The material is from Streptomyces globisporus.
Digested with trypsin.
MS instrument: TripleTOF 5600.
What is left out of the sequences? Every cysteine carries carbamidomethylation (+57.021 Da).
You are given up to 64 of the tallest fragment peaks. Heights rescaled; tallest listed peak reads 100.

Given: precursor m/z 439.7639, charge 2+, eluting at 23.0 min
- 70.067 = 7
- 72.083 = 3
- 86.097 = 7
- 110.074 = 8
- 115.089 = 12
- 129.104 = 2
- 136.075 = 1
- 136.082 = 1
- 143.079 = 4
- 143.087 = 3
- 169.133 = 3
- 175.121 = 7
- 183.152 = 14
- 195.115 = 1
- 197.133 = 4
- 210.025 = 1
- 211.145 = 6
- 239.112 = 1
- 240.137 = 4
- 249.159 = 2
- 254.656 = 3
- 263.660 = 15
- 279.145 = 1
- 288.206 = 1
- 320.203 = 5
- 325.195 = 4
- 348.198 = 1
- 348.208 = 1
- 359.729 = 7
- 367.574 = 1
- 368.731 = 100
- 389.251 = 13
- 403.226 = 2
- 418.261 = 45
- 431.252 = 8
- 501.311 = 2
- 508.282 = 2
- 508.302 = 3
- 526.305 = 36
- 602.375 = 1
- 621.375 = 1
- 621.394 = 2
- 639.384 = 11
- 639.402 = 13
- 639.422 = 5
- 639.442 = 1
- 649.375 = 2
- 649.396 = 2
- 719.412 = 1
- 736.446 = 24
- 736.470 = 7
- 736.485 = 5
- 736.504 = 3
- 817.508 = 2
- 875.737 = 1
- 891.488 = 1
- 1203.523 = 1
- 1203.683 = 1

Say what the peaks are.
y1 175.12 | y2 288.21 | y3 389.25 | y4 526.31 | y4 2+ 263.66 | y5 639.40 | y5 2+ 320.20 | y6 736.45 | y6 2+ 368.73 | b1 143.08 | b2 240.14 | y4-H2O 508.30 | y4-H2O 2+ 254.66 | y5-H2O 621.38 | y6-NH3 719.41 | y6-H2O 2+ 359.73 | a1 115.09 | precursor-NH3 2+ 431.25 | internal-PL-CO 183.15 | internal-PL 211.15 | internal-PLH 348.21 | Imm-P 70.07 | Imm-V 72.08 | Imm-L/I 86.10 | Imm-H 110.07

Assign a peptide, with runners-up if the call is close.
[+43.0058]-VPLHTLR
Assignment confidence: fairly confident

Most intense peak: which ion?
The ion at m/z 368.731 is y6 2+, corresponding to the last 6 residues (PLHTLR), charge 2+.